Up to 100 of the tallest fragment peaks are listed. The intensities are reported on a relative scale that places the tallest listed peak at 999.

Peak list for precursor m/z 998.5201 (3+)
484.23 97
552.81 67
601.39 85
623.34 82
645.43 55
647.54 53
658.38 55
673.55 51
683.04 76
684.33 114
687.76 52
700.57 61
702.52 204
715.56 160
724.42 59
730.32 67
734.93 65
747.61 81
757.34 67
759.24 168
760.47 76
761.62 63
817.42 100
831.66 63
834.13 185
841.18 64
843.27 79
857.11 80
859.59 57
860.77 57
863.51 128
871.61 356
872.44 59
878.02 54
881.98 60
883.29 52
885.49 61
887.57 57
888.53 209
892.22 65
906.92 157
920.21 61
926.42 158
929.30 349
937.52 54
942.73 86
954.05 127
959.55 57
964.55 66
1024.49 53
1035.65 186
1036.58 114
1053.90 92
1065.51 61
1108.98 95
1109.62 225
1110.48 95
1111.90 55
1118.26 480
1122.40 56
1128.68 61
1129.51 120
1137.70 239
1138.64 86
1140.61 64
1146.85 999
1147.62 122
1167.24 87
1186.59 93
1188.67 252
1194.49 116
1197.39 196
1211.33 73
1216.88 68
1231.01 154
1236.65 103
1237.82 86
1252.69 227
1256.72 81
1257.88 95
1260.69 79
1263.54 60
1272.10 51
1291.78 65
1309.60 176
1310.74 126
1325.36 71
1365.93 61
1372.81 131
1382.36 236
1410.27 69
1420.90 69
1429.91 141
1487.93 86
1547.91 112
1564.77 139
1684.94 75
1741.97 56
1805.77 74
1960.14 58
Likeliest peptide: unassigned
Observed mass: 2992.538 Da

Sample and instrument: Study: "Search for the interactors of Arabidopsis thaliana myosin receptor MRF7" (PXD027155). The sample was prepared from Arabidopsis thaliana. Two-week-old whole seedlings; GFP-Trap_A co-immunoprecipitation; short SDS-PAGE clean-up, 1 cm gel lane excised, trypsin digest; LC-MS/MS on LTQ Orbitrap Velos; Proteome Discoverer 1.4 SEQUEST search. Conditions of this sample: strain: Col-0; material: whole seedlings; genotype: wild type; treatment: GFP-Trap pull-down; time: 2 weeks; medium: half-strength MS agar; extract: GFP-Trap co-immunoprecipitate, in-gel trypsin digest. The enzyme used for digestion was trypsin. Precursors were fragmented using CID; instrument: LTQ Orbitrap Velos. The fragment scans are low resolution (about ±0.5 m/z).